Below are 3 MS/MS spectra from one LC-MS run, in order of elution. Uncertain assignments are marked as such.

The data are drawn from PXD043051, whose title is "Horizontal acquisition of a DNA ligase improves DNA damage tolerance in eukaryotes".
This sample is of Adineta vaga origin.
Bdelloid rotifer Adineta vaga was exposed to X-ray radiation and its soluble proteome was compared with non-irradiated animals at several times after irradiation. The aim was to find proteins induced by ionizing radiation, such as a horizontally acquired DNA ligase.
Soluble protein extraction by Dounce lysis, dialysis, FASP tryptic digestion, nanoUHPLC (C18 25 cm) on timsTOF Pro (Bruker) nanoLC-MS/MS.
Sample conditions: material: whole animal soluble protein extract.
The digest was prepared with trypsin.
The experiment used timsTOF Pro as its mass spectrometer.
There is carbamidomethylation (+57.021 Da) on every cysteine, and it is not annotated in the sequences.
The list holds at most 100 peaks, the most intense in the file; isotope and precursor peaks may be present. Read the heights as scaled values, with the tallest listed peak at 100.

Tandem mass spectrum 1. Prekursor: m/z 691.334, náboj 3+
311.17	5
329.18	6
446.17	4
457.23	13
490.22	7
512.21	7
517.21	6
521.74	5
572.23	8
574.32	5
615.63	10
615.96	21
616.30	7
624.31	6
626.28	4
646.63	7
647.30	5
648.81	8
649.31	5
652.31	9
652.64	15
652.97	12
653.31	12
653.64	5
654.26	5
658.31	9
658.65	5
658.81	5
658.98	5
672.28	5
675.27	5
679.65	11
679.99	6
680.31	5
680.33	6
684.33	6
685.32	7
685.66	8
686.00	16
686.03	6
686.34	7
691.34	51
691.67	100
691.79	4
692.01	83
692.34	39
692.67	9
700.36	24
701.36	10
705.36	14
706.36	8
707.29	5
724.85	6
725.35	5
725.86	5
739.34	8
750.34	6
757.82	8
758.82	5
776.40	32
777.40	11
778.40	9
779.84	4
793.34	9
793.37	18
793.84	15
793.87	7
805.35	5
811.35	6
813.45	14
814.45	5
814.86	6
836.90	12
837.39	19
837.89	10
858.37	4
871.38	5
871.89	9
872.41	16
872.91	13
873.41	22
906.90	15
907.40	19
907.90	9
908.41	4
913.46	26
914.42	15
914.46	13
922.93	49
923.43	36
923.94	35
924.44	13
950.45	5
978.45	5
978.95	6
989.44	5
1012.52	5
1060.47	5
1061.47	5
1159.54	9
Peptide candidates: {"VQTSGHEYSPIN(-17.03)AMENAIK": "75%", "another sequence or form": "25%"}
Interpreted peaks: precursor^3 iso1 = 691.67; precursor^3 iso2 = 692.01; precursor^3 = 691.34; y17^2 = 922.93; precursor^3 iso3 = 692.34; y17^2 iso1 = 923.43; y17^2 iso2 = 923.94; y7 = 776.40; y8 = 873.41; y17^3 iso1 = 615.96; b17^2 iso1 = 907.40; precursor-NH3^3 iso1 = 686.00; y16^2 = 872.41; b17^2 = 906.90; y17-NH3^2 = 914.42; y6 = 705.36; y17^2 iso3 = 924.44; y16^2 iso1 = 872.91; y7 iso1 = 777.40; y17^3 = 615.63; y7 iso2 = 778.40; y12-H2O^2 = 658.31; b7 = 739.34; precursor-NH3^3 = 685.66; y6 iso1 = 706.36; b12^2 = 648.81; y17^3 iso2 = 616.30; precursor-H2O^3 = 685.32; precursor-NH3^3 iso2 = 686.34; internal-HEYS = 517.21; b13^2 = 684.33; b3 = 329.18; y18-NH3^2 iso1 = 978.95; b12^2 iso1 = 649.31; b9 = 989.44; b16^2 = 871.38; b15-H2O^2 = 805.35; b3-H2O = 311.17; y5 = 574.32; y18-NH3^2 = 978.45; y12-H2O^2 iso1 = 658.81; internal-AMEN = 446.17

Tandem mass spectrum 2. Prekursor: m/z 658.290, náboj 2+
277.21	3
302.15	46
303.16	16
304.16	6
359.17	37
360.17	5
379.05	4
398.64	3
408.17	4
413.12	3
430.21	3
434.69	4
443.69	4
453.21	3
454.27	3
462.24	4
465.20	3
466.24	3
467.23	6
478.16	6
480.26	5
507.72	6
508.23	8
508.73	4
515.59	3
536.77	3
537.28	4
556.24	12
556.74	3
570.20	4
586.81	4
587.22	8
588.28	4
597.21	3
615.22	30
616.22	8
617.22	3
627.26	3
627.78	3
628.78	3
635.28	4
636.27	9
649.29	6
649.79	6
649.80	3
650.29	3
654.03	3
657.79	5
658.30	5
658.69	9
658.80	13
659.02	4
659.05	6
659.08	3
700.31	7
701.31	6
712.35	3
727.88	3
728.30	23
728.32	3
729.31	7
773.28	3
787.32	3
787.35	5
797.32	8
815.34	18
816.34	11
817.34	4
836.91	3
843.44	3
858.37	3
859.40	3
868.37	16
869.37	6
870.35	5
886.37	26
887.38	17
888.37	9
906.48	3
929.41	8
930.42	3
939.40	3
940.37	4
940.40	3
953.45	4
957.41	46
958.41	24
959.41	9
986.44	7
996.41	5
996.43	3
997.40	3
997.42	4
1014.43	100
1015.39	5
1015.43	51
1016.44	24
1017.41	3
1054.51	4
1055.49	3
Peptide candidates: {"CTTDHISAAGPW": "99%"}
Monoisotopic mass: 1314.5663 Da
Matched intensity: 70%
Interpreted peaks: b10 = 1014.43; b10 iso1 = 1015.43; y2 = 302.15; b9 = 957.41; y3 = 359.17; b5 = 615.22; b8 = 886.37; b9 iso1 = 958.41; b10 iso2 = 1016.44; b6 = 728.30; b7 = 815.34; b8-H2O = 868.37; b11^2 = 556.24; b7 iso1 = 816.34; b9 iso2 = 959.41; b7-H2O = 797.32; b5 iso1 = 616.22; a9 = 929.41; a5 = 587.22; a6 = 700.31; a10 = 986.44; b6 iso1 = 729.31; b10^2 = 507.72; precursor-H2O^2 = 649.29; b4 = 478.16; b8-H2O iso1 = 869.37; precursor-H2O^2 iso1 = 649.79; b10-H2O = 996.41; y3 iso1 = 360.17; y6 = 588.28; y10 = 1054.51; b7^2 = 408.17; b7 iso2 = 817.34; b8-H2O^2 = 434.69; y9 = 953.45; b8^2 = 443.69; b10-H2O iso1 = 997.42; a9 iso1 = 930.42; b9-H2O = 939.40; b9-H2O iso1 = 940.40; precursor-H2O^2 iso2 = 650.29; b5-H2O = 597.21; y4 = 430.21

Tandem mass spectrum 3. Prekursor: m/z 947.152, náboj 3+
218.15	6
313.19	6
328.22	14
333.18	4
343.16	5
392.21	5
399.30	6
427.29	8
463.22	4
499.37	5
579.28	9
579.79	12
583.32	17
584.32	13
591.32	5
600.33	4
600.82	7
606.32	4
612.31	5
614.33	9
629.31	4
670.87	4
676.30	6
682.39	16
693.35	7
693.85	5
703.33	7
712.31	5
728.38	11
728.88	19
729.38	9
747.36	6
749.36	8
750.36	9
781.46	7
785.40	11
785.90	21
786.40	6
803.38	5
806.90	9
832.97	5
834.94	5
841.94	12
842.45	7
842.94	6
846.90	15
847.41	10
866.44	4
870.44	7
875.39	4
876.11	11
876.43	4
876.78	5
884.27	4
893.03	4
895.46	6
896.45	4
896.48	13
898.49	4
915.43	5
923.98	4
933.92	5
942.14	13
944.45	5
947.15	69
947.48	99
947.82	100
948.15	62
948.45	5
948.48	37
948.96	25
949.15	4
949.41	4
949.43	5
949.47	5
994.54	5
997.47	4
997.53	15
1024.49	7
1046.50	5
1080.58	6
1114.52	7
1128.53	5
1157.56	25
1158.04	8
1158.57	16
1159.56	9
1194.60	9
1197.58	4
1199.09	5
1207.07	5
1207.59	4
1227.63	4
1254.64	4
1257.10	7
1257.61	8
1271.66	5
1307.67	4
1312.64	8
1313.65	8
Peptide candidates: {"TLLVVSHDQSFLDNICTDVVHLDAK": "75%", "another sequence or form": "25%"}
Interpreted peaks: precursor^3 iso2 = 947.82; precursor^3 iso1 = 947.48; precursor^3 = 947.15; precursor^3 iso3 = 948.15; y10 = 1157.56; b14^2 iso1 = 785.90; b13^2 iso1 = 728.88; y5 = 583.32; y10 iso1 = 1158.57; y6 = 682.39; y9 = 997.53; b3 = 328.22; y8 = 896.48; y5 iso1 = 584.32; y10^2 iso1 = 579.79; b15^2 = 841.94; b14^2 = 785.40; b13^2 = 728.38; b13^2 iso2 = 729.38; y14^2 = 806.90; y10^2 = 579.28; b11^2 = 614.33; y13^2 = 750.36; b4 = 427.29; b15^2 iso1 = 842.45; y7 = 781.46; y2 = 218.15; b14^2 iso2 = 786.40; b15^2 iso2 = 842.94; b10 = 1080.58; internal-LDN = 343.16; y21^2 = 1207.07; y16-NH3^2 = 915.43; y3 = 333.18; b11 = 1227.63; b21^2 = 1197.58; b12^2 = 670.87